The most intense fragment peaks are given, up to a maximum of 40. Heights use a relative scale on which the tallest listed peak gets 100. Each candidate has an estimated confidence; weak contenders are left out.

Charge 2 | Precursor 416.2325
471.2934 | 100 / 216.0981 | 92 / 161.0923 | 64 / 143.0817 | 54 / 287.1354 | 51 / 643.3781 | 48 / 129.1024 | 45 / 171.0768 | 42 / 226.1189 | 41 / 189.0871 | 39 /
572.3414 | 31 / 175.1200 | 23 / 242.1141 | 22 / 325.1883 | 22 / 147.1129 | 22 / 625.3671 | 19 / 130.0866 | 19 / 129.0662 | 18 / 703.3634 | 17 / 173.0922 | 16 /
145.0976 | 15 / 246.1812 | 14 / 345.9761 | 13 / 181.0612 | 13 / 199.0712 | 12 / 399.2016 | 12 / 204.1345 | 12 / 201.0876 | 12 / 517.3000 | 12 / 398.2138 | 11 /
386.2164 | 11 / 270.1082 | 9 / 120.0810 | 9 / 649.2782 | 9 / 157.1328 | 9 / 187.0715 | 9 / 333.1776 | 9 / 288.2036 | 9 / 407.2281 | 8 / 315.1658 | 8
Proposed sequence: STATPQVK, probability 0.99
Modified residues: none
Elemental formula: C35H62N10O13
Precursor error: +0.8 ppm
Explained intensity: 57%
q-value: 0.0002
Measured neutral mass: 830.450 Da
Order taken from the database: S1-T2, P5-Q6
Interpreted peaks:
147.1129 y1
246.1812 y2
471.2934 y4
572.3414 y5
643.3781 y6
189.0871 b2
129.1024 y1-H2O
130.0866 y1-NH3
625.3671 y6-H2O
171.0768 b2-H2O
242.1141 b3-H2O
161.0923 a2
407.2281 p-H2O(2+)
145.0976 internal-TA-CO
173.0922 internal-TA
226.1189 internal-PQ
325.1883 internal-PQV

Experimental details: The sample was prepared from Arabidopsis thaliana. The study examines how Rubisco large subunit (RbcL) in Arabidopsis is processed at its N-terminus by chloroplast aminopeptidases (MetAP1C, AMPP2) and the acetyltransferase GNAT7. It asks how disrupting this pathway affects Rubisco assembly, stimulation and stability. This dataset is a quantitative proteome analysis related to AMPP2. The proteins had been digested by trypsin. Note that the data were acquired on Orbitrap Exploris 480 with HCD fragmentation.